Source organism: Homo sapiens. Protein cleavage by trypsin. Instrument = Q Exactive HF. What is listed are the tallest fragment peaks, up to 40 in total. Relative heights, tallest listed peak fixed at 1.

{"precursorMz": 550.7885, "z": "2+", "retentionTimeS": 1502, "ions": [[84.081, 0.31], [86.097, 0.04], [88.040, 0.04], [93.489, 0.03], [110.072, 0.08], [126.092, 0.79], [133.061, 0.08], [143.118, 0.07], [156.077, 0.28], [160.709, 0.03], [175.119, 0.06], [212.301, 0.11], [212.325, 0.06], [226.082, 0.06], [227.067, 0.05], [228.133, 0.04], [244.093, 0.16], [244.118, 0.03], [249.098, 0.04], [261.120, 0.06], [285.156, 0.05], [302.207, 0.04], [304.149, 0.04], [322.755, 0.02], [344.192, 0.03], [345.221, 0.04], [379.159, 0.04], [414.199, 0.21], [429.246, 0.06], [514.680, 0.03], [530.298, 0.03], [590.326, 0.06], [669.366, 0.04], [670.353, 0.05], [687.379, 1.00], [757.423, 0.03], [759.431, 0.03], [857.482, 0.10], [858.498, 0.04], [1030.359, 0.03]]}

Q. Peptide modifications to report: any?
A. Yes, record acetylation on K3.

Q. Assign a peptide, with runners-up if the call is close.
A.
1) DQK(+42.01)PGTSGLR | near certain

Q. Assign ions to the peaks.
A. 175.119 [y(1)], 345.221 [y(3)], 590.326 [y(6)], 687.379 [y(7)], 344.192 [y(7)^2], 857.482 [y(8)], 429.246 [y(8)^2], 244.093 [b(2)], 414.199 [b(3)], 669.366 [y(7)-H2O], 670.353 [y(7)-NH3], 226.082 [b(2)-H2O], 227.067 [b(2)-NH3], 88.040 [a(1)], 86.097 [immonium L/I], 126.092 [immonium K(ac)-NH3], 143.118 [immonium K(ac)]

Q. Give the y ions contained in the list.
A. y1, y3, y6, y7 and y8.

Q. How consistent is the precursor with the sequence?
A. Expected m/z 550.7884; deviation +0.2 ppm.

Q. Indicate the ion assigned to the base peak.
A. Ion: y(7). m/z: 687.379. Corresponds to the last 7 residues (PGTSGLR), charge 1+.